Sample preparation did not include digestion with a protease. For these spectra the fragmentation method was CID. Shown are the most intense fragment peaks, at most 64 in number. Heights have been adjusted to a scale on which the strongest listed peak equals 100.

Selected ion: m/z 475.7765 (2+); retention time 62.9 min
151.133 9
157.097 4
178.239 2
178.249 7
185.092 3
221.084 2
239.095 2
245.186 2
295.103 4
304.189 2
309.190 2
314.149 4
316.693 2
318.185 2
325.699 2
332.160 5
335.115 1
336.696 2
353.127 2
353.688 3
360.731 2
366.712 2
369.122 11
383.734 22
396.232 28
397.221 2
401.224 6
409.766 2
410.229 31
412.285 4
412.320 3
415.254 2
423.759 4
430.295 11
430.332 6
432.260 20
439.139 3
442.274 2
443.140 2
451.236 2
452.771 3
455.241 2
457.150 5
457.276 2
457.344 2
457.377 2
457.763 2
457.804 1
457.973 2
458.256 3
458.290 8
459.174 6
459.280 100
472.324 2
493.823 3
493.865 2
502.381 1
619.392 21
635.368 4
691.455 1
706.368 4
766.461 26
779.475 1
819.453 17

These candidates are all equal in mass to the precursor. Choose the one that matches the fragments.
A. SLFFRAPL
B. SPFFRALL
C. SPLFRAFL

B
The b and y ions that match come to 3 for A, 12 for B and 7 for C.

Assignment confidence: 99%
Labelled peaks:
157.097,a2
185.092,b2
245.186,y2
314.149,b3-H2O
332.160,b3
353.688,b6²⁺
383.734,y6²⁺
401.224,b7-H2O²⁺
410.229,b7²⁺
432.260,y7²⁺
472.324,y4
619.392,y5
706.368,b6
766.461,y6
819.453,b7